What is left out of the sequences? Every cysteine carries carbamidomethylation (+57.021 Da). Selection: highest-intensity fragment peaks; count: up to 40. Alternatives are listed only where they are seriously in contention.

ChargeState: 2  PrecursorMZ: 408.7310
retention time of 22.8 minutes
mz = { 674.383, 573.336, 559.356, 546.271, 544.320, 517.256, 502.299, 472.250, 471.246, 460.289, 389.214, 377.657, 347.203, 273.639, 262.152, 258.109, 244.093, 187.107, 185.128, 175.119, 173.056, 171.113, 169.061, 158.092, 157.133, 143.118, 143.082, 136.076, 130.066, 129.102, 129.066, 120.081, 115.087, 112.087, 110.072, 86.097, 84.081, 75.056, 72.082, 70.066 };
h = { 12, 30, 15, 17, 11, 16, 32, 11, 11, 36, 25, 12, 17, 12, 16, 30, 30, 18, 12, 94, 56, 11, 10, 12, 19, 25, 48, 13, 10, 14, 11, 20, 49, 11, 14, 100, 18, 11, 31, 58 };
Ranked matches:
#1 AADVLTAR (99%)
Chemical formula: C34H61N11O12
Monoisotopic mass: 815.4501 Da
Bonds covered: 5 of 7
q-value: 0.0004
Protein match: FAD-dependent dehydrogenase putative signal peptide (FRAAL4295, Q0RHT6)
Residues: 241-248
Measured neutral mass: 815.447 Da
Identified fragments:
mz,ion
72.082,immonium V
86.097,immonium L/I
112.087,immonium R-NH3
115.087,a2
143.082,b2
158.092,y1-NH3
175.119,y1
258.109,b3
347.203,y3
460.289,y4
559.356,y5
674.383,y6

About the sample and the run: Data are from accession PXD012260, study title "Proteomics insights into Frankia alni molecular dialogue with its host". Biological source: Frankia alni ACN14a. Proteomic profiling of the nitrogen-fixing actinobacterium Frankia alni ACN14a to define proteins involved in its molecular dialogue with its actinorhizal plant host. Conditions of this sample: strain: ACN14a. For digestion, trypsin was used. For these measurements the instrument was Q Exactive.